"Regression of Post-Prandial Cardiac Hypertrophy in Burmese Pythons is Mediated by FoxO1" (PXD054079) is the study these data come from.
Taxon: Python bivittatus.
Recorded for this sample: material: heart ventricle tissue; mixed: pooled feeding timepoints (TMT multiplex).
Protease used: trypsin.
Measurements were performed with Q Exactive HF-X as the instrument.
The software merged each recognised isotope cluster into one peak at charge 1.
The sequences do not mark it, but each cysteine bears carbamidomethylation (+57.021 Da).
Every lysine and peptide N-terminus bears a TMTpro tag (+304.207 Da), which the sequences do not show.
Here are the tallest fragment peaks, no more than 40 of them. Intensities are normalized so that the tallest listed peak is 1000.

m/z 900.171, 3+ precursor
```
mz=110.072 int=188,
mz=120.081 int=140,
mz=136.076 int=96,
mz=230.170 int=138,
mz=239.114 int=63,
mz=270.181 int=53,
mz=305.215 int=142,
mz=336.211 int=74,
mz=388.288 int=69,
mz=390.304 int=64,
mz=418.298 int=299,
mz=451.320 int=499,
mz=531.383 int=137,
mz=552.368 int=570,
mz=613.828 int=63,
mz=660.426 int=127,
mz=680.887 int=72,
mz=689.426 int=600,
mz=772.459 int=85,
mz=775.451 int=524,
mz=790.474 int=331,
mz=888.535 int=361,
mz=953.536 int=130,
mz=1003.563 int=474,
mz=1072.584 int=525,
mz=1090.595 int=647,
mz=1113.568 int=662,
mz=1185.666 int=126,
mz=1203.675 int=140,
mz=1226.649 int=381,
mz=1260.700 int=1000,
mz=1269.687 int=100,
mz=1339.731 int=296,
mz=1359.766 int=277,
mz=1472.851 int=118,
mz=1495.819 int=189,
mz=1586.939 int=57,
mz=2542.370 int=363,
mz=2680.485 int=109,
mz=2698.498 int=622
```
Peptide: ILEDLDSLGVLICYTHTK
Certainty: confident, 99%
PTMs: only the fixed ones | Chemical formula: C109[13C]14H202N24[15N]4O36S | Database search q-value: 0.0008 | From protein: Acyl-coenzyme A thioesterase 9, mitochondrial isoform X1 (ACOT9, A0A9F2R537) | Organism: Python bivittatus | Observed mass: 2697.491 Da | Residues the ladder does not order: none
Ions assigned: 1260.700: b9 | 1113.568: y6 | 1090.595: b7 | 2698.498: precursor | 689.426: y3 | 552.368: y2 | 1072.584: b7-H2O | 775.451: b4 | 451.320: y1 | 1003.563: b6 | 1226.649: y7 | 888.535: b5 | 790.474: y4 | 418.298: b1 | 1339.731: y8 | 1359.766: b10 | 1495.819: y10 | 110.072: immonium H | 305.215: whole tag | 1203.675: b8 | 531.383: b2 | 953.536: y5 | 660.426: b3 | 1185.666: b8-H2O | 1472.851: b11 | 136.076: immonium Y | 772.459: y4-H2O | 336.211: y3-H2O++ | 390.304: a1 | 239.114: TH internal | 613.828: y7++ | 270.181: LGV internal